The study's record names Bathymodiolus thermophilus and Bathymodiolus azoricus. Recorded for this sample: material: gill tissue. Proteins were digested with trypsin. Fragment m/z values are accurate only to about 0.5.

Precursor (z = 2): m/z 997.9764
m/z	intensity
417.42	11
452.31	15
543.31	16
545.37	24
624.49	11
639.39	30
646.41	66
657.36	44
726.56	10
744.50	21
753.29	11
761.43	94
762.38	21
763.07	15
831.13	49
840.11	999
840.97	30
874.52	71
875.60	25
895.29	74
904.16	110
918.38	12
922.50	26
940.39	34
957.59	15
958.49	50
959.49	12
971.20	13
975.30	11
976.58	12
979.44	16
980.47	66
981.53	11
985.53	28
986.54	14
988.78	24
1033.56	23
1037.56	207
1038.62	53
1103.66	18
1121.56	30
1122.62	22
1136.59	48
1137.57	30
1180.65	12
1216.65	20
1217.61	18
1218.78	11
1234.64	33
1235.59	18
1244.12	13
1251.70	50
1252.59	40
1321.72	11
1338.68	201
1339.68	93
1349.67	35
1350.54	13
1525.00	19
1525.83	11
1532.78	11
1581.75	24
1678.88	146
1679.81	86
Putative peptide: TSQPGWSDVYIDTGAGNVK - 99%
Monoisotopic mass: 1993.9381 Da
Error: +0.1 ppm
Intensity explained: 81%
Bonds covered: 11 of 18
Observed mass: 1993.938 Da
Order not shown by the fragments: T1-S2, G5-W6, G14-K19
Peak annotations:
417.42	11	?
452.31	15	?
543.31	16	?
545.37	24	y6+
624.49	11	?
639.39	30	b6-H2O+
646.41	66	y7+
657.36	44	b6+
726.56	10	?
744.50	21	?
753.29	11	?
761.43	94	y8+
762.38	21	y8+ M+1
763.07	15	?
831.13	49	y16-H2O++
840.11	999	y16++
840.97	30	?
874.52	71	y9+
875.60	25	y9+ M+1
895.29	74	?
904.16	110	y17++
918.38	12	?
922.50	26	?
940.39	34	b9-H2O+
957.59	15	?
958.49	50	b9+
959.49	12	b9+ M+1
971.20	13	?
975.30	11	?
976.58	12	?
979.44	16	?
980.47	66	?
981.53	11	?
985.53	28	?
986.54	14	?
988.78	24	?
1033.56	23	?
1037.56	207	y10+
1038.62	53	y10+ M+1
1103.66	18	?
1121.56	30	b10+
1122.62	22	b10+ M+1
1136.59	48	y11+
1137.57	30	y11+ M+1
1180.65	12	?
1216.65	20	b11-H2O+
1217.61	18	?
1218.78	11	?
1234.64	33	?
1235.59	18	?
1244.12	13	?
1251.70	50	y12+
1252.59	40	y12+ M+1
1321.72	11	?
1338.68	201	y13+
1339.68	93	y13+ M+1
1349.67	35	b12+
1350.54	13	b12+ M+1
1525.00	19	?
1525.83	11	?
1532.78	11	?
1581.75	24	y15+
1678.88	146	y16+
1679.81	86	y16+ M+1